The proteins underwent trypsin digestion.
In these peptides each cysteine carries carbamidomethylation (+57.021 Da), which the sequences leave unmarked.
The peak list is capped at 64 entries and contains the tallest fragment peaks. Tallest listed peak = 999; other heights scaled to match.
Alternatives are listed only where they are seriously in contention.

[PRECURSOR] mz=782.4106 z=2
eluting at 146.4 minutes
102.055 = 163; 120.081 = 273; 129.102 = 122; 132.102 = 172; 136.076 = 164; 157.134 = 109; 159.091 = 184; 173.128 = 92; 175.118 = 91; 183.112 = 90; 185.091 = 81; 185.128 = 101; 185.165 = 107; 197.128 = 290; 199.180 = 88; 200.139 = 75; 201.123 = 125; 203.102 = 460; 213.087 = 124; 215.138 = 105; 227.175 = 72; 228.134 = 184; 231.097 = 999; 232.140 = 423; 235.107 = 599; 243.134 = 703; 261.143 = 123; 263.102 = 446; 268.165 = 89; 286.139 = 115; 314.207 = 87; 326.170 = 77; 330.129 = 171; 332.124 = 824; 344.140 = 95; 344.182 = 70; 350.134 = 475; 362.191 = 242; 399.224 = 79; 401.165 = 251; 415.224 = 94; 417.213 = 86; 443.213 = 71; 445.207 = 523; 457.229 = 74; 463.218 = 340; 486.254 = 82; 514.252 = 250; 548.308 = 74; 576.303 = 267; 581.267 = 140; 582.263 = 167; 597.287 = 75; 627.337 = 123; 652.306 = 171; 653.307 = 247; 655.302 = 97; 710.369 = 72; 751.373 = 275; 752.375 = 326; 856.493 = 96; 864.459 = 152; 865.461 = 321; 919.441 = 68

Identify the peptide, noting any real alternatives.
DFSLILDDVAITEL, 99%

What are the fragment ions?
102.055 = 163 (imm. E); 120.081 = 273 (imm. F); 129.102 = 122 (n/a); 132.102 = 172 (y1); 136.076 = 164 (n/a); 157.134 = 109 (n/a); 159.091 = 184 (n/a); 173.128 = 92 (n/a); 175.118 = 91 (n/a); 183.112 = 90 (n/a); 185.091 = 81 (n/a); 185.128 = 101 (n/a); 185.165 = 107 (n/a); 197.128 = 290 (n/a); 199.180 = 88 (n/a); 200.139 = 75 (n/a); 201.123 = 125 (n/a); 203.102 = 460 (n/a); 213.087 = 124 (n/a); 215.138 = 105 (n/a); 227.175 = 72 (n/a); 228.134 = 184 (n/a); 231.097 = 999 (n/a); 232.140 = 423 (n/a); 235.107 = 599 (a2); 243.134 = 703 (y2-H2O); 261.143 = 123 (y2); 263.102 = 446 (b2); 268.165 = 89 (n/a); 286.139 = 115 (internal DVA); 314.207 = 87 (internal SLI); 326.170 = 77 (n/a); 330.129 = 171 (internal DDV); 332.124 = 824 (b3-H2O); 344.140 = 95 (n/a); 344.182 = 70 (y3-H2O); 350.134 = 475 (b3); 362.191 = 242 (y3); 399.224 = 79 (internal DVAI); 401.165 = 251 (internal DDVA); 415.224 = 94 (n/a); 417.213 = 86 (n/a); 443.213 = 71 (internal LDDV); 445.207 = 523 (b4-H2O); 457.229 = 74 (internal ILDD); 463.218 = 340 (b4); 486.254 = 82 (n/a); 514.252 = 250 (n/a); 548.308 = 74 (a5); 576.303 = 267 (b5); 581.267 = 140 (n/a); 582.263 = 167 (n/a); 597.287 = 75 (n/a); 627.337 = 123 (n/a); 652.306 = 171 (n/a); 653.307 = 247 (n/a); 655.302 = 97 (n/a); 710.369 = 72 (n/a); 751.373 = 275 (n/a); 752.375 = 326 (n/a); 856.493 = 96 (n/a); 864.459 = 152 (n/a); 865.461 = 321 (n/a); 919.441 = 68 (b8)

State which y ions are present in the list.
y1, y2 and y3.

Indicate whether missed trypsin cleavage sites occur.
It has none.